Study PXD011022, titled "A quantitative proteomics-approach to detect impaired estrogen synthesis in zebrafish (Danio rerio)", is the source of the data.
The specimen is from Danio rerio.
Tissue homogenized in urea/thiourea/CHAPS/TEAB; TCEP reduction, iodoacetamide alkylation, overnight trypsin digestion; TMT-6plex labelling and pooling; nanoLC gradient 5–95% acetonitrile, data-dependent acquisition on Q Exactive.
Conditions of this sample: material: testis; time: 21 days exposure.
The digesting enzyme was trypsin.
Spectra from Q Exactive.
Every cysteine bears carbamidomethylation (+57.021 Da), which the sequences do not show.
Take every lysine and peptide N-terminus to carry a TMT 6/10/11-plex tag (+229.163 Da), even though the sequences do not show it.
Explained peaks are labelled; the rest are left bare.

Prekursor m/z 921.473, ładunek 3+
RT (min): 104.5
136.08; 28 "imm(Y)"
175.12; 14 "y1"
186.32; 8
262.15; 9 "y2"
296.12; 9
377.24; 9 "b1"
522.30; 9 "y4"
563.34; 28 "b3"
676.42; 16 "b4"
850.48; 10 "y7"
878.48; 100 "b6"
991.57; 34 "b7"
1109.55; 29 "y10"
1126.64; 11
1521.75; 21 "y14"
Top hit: FVSISDLYSPTDVGSDSQIFISR
Confidence: 99%
Other possibilities: nothing close
Monoisotopic mass: 2761.4013 Da; Share of listed intensity explained: 92%; Observed mass: 2761.397 Da